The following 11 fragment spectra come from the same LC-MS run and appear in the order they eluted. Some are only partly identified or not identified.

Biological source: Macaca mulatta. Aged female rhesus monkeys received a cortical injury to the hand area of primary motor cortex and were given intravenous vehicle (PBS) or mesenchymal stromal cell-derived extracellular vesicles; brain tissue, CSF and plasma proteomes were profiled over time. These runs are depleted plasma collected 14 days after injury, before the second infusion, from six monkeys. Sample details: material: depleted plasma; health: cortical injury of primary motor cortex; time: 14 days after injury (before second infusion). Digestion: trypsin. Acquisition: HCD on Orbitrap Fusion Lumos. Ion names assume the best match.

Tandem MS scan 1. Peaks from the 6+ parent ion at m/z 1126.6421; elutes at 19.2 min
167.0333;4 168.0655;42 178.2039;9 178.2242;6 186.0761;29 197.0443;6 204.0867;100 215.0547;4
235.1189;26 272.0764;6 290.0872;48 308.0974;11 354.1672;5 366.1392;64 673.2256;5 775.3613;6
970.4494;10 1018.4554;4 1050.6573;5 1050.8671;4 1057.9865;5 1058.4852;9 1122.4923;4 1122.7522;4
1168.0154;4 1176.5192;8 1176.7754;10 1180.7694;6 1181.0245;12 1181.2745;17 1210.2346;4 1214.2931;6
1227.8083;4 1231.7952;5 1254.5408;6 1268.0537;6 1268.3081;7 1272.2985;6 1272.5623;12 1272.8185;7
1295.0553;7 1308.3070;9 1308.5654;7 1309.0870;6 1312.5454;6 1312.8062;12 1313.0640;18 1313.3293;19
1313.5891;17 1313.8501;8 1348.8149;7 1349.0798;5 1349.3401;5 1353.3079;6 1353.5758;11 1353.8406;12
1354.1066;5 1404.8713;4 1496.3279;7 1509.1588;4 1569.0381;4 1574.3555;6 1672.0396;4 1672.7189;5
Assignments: no assignments
Putative peptide: no peptide assigned

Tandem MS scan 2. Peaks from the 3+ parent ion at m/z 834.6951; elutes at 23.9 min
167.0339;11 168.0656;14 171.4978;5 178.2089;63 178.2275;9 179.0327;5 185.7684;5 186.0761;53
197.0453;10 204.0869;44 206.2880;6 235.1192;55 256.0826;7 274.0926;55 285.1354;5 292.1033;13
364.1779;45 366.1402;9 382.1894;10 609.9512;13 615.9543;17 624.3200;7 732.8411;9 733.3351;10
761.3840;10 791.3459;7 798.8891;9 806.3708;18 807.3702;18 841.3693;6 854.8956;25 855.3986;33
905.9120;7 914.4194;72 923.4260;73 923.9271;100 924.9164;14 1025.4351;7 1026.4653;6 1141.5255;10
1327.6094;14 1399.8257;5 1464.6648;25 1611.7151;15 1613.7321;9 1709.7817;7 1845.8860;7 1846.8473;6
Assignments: y6 (624.3200); y7 +H (761.3840); y11 (1141.5255); y12 +W (1327.6094); y13 +H (1464.6648); y13^2 (732.8411); y14 +F (1611.7151); y14^2 (806.3708); y15^2 +P (854.8956); b2 +HP (235.1192); b3 +F (382.1894); b3-H2O (364.1779); b15-H2O^2 (841.3693); HexNAc-2H2O oxonium (168.0656); HexNAc-H2O oxonium (186.0761); HexNAc oxonium (204.0869); NeuAc-H2O oxonium (274.0926); NeuAc oxonium (292.1033); HexHexNAc oxonium (366.1402); Y0^3 (615.9543); Y0^2 (923.4260); int FH (285.1354); y15^2+i (855.3986); Y0^2+i (923.9271)
Putative peptide: HPFHWGGHEHSSTTTK + O-linked sugar of composition HexNAc1Hex1NeuAc1 (+656.228 Da) (site open) 90%

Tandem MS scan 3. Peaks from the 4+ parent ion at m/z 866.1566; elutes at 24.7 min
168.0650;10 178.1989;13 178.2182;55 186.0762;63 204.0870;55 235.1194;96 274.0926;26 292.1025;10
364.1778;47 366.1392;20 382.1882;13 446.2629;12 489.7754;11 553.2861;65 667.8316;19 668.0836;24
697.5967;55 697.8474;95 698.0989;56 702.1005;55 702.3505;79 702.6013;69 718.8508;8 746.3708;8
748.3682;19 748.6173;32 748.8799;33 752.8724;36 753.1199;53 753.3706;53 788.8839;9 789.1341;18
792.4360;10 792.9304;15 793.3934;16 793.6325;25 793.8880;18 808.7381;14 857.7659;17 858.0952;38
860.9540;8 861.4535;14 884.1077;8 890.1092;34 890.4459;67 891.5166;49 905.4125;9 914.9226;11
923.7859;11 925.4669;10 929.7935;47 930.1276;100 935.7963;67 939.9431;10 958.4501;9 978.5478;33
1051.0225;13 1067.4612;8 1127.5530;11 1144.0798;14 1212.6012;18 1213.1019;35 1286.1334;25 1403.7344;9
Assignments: y5 (553.2861); y8 +PLK (891.5166); y8^2 (446.2629); y9 +S (978.5478); y9^2 (489.7754); y15^2 (792.4360); y16^2 +H (860.9540); y20^2 (1051.0225); y21^2 +W (1144.0798); y22^2 +H (1212.6012); y22^3 (808.7381); y23^2 +F (1286.1334); y23^3 (857.7659); y24^3 +P (890.1092); y24^4 (667.8316); b2 +HP (235.1194); b3 +F (382.1882); b3-H2O (364.1778); b9-H2O (1067.4612); b16-H2O^2 (905.4125); HexNAc-2H2O oxonium (168.0650); HexNAc-H2O oxonium (186.0762); HexNAc oxonium (204.0870); NeuAc-H2O oxonium (274.0926); NeuAc oxonium (292.1025); HexHexNAc oxonium (366.1392); Y0^4 (702.1005); Y1^4 (752.8724); Y0^3 (935.7963); y24^4+i (668.0836); Y0^4+i (702.3505); Y0^4+2i (702.6013); Y1^4+i (753.1199); Y1^4+2i (753.3706); y15^2+i (792.9304); y23^3+i (858.0952); y16^2+i (861.4535); y24^3+i (890.4459); y22^2+i (1213.1019)
Putative peptide: HPFHWGGHEHSSTTTKSPLKPHGSR + O-linked sugar of composition HexNAc1Hex1NeuAc1 (+656.228 Da) (site open) 90%

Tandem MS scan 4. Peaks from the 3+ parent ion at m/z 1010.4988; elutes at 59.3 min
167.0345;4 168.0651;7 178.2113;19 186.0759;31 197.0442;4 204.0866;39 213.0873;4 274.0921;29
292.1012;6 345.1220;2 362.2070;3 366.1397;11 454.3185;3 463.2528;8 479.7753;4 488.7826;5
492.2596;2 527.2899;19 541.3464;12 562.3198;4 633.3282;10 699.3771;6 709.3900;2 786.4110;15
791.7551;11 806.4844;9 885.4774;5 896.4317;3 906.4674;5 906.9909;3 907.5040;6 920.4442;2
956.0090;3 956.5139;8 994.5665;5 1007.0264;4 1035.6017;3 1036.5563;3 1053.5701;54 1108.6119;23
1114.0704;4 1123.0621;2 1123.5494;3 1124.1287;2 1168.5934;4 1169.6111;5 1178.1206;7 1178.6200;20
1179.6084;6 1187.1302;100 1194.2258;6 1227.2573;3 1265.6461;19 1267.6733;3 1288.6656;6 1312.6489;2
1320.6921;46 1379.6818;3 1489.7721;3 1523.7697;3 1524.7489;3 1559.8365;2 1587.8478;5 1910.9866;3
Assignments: y3 +NTK (362.2070); y4 +T (463.2528); y5 +V (562.3198); y6 +H (699.3771); y7 +S (786.4110); y8 +V (885.4774); y9 +A (956.5139); y10 +P (1053.5701); y10^2 (527.2899); y11 +D (1168.5934); y12 +P (1265.6461); y12^2 (633.3282); y13 +N (1379.6818); b4 (454.3185); b5 +S (541.3464); b8 +PPA (806.4844); b10 +TS (994.5665); b11 +N (1108.6119); b13 +PD (1320.6921); b16 +PAV (1587.8478); b18^2 +SH (906.4674); b19^2 +V (956.0090); b22^2 +TNT (1114.0704); b10-H2O^2 (488.7826); HexNAc-2H2O oxonium (168.0651); HexNAc-H2O oxonium (186.0759); HexNAc oxonium (204.0866); NeuAc-H2O oxonium (274.0921); NeuAc oxonium (292.1012); HexHexNAc oxonium (366.1397); Y0^3 (791.7551); Y0^2 (1187.1302); Y1^2 (1288.6656); int PD (213.0873); int PAVSH (492.2596)
Putative peptide: RLAISPPATSNPDPAVSHVTNTK, carrying O-linked sugar of composition HexNAc1Hex1NeuAc1 (+656.228 Da) at an undetermined site 90%

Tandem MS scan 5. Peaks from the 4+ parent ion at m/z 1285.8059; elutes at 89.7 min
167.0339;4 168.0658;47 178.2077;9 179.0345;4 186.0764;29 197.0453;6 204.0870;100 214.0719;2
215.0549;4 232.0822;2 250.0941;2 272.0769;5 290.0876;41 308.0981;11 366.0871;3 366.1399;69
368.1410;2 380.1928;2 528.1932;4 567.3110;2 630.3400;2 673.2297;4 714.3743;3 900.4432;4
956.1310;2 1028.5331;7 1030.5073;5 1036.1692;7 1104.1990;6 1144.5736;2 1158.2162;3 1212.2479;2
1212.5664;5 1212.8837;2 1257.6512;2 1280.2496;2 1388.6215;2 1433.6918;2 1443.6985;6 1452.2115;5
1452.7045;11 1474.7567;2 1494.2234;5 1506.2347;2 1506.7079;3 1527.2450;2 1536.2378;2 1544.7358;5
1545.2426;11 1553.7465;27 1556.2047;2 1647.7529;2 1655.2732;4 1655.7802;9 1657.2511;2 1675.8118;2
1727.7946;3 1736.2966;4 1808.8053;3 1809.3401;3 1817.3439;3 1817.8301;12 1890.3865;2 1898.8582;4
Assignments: y5 (567.3110); y6 +F (714.3743); y8 +GE (900.4432); y9 +K (1028.5331); y13 (1474.7567); y15 +SN (1675.8118); b3 +ELH (380.1928); b5 +HL (630.3400); HexNAc-2H2O oxonium (168.0658); HexNAc-H2O oxonium (186.0764); HexNAc oxonium (204.0870); NeuGc-H2O oxonium (290.0876); NeuGc oxonium (308.0981); HexHexNAc oxonium (366.1399); Hex2HexNAc oxonium (528.1932); Y1^3 (1036.1692); Y0^2 (1452.2115); Y1^2 (1553.7465); Y2^2 (1655.2732); Y3^2 (1736.2966); Y4^2 (1817.3439); Y0^2+i (1452.7045); Y2^2+i (1655.7802)
Putative peptide: ELHHLQEQN(+2236.76)VSNAFLDKGEFYIGSK 90%
Residues the ladder does not order: E1-H3, H4-L5, Q6-V10, S11-N12, A13-D16, G18-E19, Y21-K25

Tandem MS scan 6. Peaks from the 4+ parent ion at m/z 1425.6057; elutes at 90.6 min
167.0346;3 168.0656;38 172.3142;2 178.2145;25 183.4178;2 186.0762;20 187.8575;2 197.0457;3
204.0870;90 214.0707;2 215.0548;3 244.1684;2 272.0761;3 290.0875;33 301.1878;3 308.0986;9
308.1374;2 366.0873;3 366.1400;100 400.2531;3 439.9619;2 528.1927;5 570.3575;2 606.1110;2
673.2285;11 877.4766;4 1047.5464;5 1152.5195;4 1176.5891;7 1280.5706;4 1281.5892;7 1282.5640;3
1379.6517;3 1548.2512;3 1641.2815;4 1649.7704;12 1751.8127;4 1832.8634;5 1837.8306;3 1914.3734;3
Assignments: y2 +PK (244.1684); y3 +G (301.1878); y4 +V (400.2531); y6 +GI (570.3575); y9 +SGY (877.4766); y11 +C(+57.02)D (1152.5195); y12 +Q (1280.5706); y13 +V (1379.6517); b9 (1047.5464); b10 +E (1176.5891); HexNAc-2H2O oxonium (168.0656); HexNAc-H2O oxonium (186.0762); HexNAc oxonium (204.0870); NeuGc-H2O oxonium (290.0875); NeuGc oxonium (308.0986); HexHexNAc oxonium (366.1400); Hex2HexNAc oxonium (528.1927); Y0^2 (1548.2512); Y1^2 (1649.7704)
Putative peptide: LSVDKNQYVEPEN(+2601.89)VTVQC(+57.02)DSGYGIVGPK picked at isotope +2 90%
Residues the ladder does not order: L1-V9, P11-T15, C18-D19, S20-Y22, G23-I24, P27-K28

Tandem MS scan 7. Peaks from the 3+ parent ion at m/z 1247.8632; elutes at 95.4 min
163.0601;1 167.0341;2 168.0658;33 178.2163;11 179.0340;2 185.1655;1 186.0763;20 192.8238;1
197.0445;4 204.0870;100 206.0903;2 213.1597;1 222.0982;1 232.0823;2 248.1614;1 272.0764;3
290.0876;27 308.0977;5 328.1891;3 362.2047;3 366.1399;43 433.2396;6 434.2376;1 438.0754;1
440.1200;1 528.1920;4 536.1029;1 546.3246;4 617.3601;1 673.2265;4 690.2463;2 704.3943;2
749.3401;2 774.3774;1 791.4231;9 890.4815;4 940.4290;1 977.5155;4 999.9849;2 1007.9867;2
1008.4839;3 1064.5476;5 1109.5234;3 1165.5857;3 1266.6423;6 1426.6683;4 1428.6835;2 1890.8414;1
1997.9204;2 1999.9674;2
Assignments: y2 +TK (248.1614); y3 +N (362.2047); y4 +A (433.2396); y5 +L (546.3246); y6 +A (617.3601); y7 +S (704.3943); y8 +S (791.4231); y9 +V (890.4815); y10 +S (977.5155); y11 +S (1064.5476); y12 +T (1165.5857); y13 +T (1266.6423); y14 +C(+57.02) (1426.6683); b2 +VI (213.1597); b3 +D (328.1891); b6 +FNC(+57.02) (749.3401); a2 (185.1655); HexNAc-2H2O oxonium (168.0658); HexNAc-H2O oxonium (186.0763); HexNAc oxonium (204.0870); NeuGc-H2O oxonium (290.0876); NeuGc oxonium (308.0977); HexHexNAc oxonium (366.1399); Hex2HexNAc oxonium (528.1920); Y0^2 (1007.9867); Y1^2 (1109.5234); Y0^2+i (1008.4839)
Putative peptide: VIDFN(+1726.59)C(+57.02)TTSSVSSALANTK 90%
Residues the ladder does not order: V1-I2, F4-N5, T18-K19

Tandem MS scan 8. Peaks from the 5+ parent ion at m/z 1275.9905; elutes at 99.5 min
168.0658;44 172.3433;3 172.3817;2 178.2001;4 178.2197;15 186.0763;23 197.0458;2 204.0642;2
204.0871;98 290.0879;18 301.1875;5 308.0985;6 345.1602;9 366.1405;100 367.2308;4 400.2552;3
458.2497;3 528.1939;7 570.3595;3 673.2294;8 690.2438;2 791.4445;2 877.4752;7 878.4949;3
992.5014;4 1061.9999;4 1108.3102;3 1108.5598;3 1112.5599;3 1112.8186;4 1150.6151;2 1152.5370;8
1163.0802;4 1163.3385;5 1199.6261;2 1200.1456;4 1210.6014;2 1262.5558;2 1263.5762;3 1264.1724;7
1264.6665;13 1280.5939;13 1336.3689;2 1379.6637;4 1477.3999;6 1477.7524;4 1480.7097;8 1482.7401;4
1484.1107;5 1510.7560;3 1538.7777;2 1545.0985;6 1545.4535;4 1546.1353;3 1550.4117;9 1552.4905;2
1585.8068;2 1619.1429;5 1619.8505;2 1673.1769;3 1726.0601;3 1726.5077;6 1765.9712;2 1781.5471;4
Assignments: y3 +GPK (301.1875); y4 +V (400.2552); y6 +GI (570.3595); y9 +SGY (877.4752); y10 +D (992.5014); y11 +C(+57.02) (1152.5370); y12 +Q (1280.5939); y13 +V (1379.6637); y14 +T (1480.7097); b3 +ALC(+57.02) (345.1602); b4 +L (458.2497); b16 (1765.9712); b22^2 (1264.1724); y12-NH3 (1263.5762); HexNAc-2H2O oxonium (168.0658); HexNAc-H2O oxonium (186.0763); HexNAc oxonium (204.0871); NeuGc-H2O oxonium (290.0879); NeuGc oxonium (308.0985); HexHexNAc oxonium (366.1405); Hex2HexNAc oxonium (528.1939); Y1^4 (1163.0802); Y0^3 (1482.7401); Y1^4+i (1163.3385); b22^2+i (1264.6665)
Putative peptide: ALC(+57.02)LKPELVNGRLSVDKNQYVEPEN(+1929.67)VTVQC(+57.02)DSGYGIVGPK 90%
Residues the ladder does not order: A1-C3, K5-D16, K17-E22, P23-V26, S32-Y34, G35-I36, G38-K40

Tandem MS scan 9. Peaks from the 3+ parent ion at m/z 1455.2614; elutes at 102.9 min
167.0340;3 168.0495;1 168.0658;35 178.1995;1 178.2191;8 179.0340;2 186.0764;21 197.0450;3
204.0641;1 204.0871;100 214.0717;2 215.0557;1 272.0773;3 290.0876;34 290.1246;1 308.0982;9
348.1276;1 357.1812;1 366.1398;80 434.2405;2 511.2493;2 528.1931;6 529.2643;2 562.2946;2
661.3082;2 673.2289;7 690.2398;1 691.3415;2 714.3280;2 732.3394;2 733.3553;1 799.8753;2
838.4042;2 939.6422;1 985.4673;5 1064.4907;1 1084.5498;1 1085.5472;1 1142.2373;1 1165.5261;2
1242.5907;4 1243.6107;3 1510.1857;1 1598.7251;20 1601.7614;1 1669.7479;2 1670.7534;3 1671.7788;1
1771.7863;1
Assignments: y4 (434.2405); y5 +Q (562.2946); y6 +E (691.3415); y7 +F (838.4042); y8 +F (985.4673); y9 +V (1084.5498); y11 +SA (1242.5907); y15 (1598.7251); y15^2 (799.8753); b3 +ENL (357.1812); b5 +TA (529.2643); y13-NH3^2 (714.3280); b5-H2O (511.2493); HexNAc-2H2O oxonium (168.0658); HexNAc-H2O oxonium (186.0764); HexNAc oxonium (204.0871); NeuGc-H2O oxonium (290.0876); NeuGc oxonium (308.0982); HexHexNAc oxonium (366.1398); Hex2HexNAc oxonium (528.1931); Y1^2 (1165.5261); Y5^2 (1510.1857); y9+i (1085.5472)
Putative peptide: EN(+2236.76)LTAPGSDSAVFFEQGTTR 90%
Residues the ladder does not order: E1-L3, T4-A5, P6-D9, S10-A11, G17-R20

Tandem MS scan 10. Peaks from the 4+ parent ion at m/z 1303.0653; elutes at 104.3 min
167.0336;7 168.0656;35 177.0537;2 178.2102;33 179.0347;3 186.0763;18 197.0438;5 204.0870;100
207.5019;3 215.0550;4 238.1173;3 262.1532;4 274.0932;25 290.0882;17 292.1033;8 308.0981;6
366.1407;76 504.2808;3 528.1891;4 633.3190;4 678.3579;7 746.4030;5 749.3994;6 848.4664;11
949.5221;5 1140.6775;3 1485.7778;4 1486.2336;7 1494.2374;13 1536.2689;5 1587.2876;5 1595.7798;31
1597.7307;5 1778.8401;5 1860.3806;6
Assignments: y2 +SR (262.1532); y4 +EI (504.2808); y5 +E (633.3190); y6 +L (746.4030); b7 (678.3579); b8 +A (749.3994); b9 +V (848.4664); b10 +T (949.5221); HexNAc-2H2O oxonium (168.0656); HexNAc-H2O oxonium (186.0763); HexNAc oxonium (204.0870); NeuAc-H2O oxonium (274.0932); NeuGc-H2O oxonium (290.0882); NeuAc oxonium (292.1033); NeuGc oxonium (308.0981); HexHexNAc oxonium (366.1407); Hex2HexNAc oxonium (528.1891); Y0^2 (1494.2374); Y1^2 (1595.7798)
Putative peptide: VVHAAEAAVTAFNAQNN(+2220.77)GSNFQLEEISR picked at isotope +1 90%
Residues the ladder does not order: V1-A7, A11-Q22, E25-I26, S27-R28

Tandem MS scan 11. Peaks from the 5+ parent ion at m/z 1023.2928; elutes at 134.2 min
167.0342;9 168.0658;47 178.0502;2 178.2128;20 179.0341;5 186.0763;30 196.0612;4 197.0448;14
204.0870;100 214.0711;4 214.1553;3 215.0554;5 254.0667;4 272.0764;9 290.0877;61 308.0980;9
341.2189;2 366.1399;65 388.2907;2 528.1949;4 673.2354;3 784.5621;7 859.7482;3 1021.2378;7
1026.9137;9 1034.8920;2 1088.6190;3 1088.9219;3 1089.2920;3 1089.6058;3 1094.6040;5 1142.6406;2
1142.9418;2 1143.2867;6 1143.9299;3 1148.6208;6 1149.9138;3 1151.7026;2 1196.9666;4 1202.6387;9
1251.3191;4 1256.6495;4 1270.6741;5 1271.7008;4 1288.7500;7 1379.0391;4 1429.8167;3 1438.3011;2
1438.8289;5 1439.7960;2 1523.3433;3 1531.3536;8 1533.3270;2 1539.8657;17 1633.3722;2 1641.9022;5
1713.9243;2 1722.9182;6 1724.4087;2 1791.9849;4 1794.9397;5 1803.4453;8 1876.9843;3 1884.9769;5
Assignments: y3 +KLK (388.2907); y7 (784.5621); b3 +QLV (341.2189); b10 (1151.7026); b11 +H (1288.7500); a2 (214.1553); HexNAc-2H2O oxonium (168.0658); HexNAc-H2O oxonium (186.0763); HexNAc oxonium (204.0870); NeuGc-H2O oxonium (290.0877); NeuGc oxonium (308.0980); HexHexNAc oxonium (366.1399); Hex2HexNAc oxonium (528.1949); Y1^3 (1026.9137); Y3^3 (1148.6208); Y4^3 (1202.6387); Y5^3 (1256.6495); Y1^2 (1539.8657); Y4^2 (1803.4453)
Putative peptide: QLVEIEKVVLHPN(+2236.76)YSQVDIGLIKLK 90%
Residues the ladder does not order: Q1-V3, E4-L10, P12-D18, I19-I22, K23-K25